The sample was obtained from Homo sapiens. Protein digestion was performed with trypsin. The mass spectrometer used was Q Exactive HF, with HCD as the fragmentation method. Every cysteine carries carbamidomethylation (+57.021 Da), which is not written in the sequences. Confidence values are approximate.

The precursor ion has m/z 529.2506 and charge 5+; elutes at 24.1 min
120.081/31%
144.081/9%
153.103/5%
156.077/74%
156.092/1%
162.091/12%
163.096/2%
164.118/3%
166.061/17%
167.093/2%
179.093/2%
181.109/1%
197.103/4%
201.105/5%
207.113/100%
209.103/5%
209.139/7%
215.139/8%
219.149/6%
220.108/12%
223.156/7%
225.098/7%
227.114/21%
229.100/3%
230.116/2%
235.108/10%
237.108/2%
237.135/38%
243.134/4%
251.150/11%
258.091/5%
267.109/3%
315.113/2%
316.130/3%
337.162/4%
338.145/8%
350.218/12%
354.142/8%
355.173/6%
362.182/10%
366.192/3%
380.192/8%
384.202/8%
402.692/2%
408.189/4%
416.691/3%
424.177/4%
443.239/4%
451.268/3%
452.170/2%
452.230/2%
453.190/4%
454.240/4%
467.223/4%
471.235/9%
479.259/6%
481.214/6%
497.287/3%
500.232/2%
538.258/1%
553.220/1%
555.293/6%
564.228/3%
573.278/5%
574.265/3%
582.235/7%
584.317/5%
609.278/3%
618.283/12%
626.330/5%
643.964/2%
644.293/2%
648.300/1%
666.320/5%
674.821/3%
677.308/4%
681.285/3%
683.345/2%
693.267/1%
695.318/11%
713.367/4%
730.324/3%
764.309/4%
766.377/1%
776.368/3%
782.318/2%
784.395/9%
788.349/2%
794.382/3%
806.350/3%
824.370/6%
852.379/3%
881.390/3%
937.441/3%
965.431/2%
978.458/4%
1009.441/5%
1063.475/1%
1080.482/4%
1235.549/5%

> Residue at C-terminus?
It is histidine (H).

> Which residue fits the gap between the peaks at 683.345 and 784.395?
Subtraction gives 101.050, which matches the residue mass of threonine (T) (101.048).

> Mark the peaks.
* 156.077 = y1 +H
* 227.114 = y2 +A
* 355.173 = y3 +Q
* 454.240 = y4 +V
* 555.293 = y5 +T
* 683.345 = y6 +Q
* 784.395 = y7 +T
* 978.458 = y9 +GH
* 1235.549 = y11 +PC
* 618.283 = y11++
* 674.821 = y12++ +L
* 965.431 = y17++
* 643.964 = y17+++
* 235.108 = b2 +SF
* 471.235 = b4 +VH
* 584.317 = b5 +L
* 713.367 = b6 +E
* 730.324 = b19+++
* 209.103 = y2-H2O
* 337.162 = y3-H2O
* 338.145 = y3-NH3
* 538.258 = y5-NH3
* 666.320 = y6-NH3
* 766.377 = y7-H2O
* 452.230 = y8-H2O++
* 609.278 = y11-H2O++
* 574.265 = b10-H2O++
* 852.379 = b15-H2O++
* 207.113 = a2
* 443.239 = a4
* 197.103 = internal SH-CO
* 201.105 = internal PM-CO
* 209.139 = internal VH-CO
* 215.139 = internal LE-CO
* 223.156 = internal HL-CO
* 225.098 = internal SH
* 229.100 = internal PM
* 237.135 = internal VH
* 243.134 = internal LE
* 251.150 = internal HL
* 258.091 = internal PC
* 267.109 = internal HE
* 315.113 = internal PCG
* 316.130 = internal PMS
* 350.218 = internal VHL
* 354.142 = internal SHE
* 362.182 = internal HLE-H2O
* 380.192 = internal HLE
* 384.202 = internal FVH
* 452.170 = internal PCGH
* 453.190 = internal PMSH
* 467.223 = internal SHEL
* 479.259 = internal VHLE
* 497.287 = internal FVHL
* 553.220 = internal PCGHT
* 582.235 = internal PMSHE
* 695.318 = internal PMSHEL
* 120.081 = Imm-F
* 644.293 = y17+++ M+1

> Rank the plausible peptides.
#1 SFVHLEPMSHELPCGHTQTVQAH: secure, 99%

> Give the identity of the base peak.
m/z 207.113 represents a2, namely the first 2 residues (SF), charge 1+, minus CO.

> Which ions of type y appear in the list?
y1, y2, y3, y4, y5, y6, y7, y9, y11, y12 and y17.

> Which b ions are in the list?
b2, b4, b5, b6 and b19.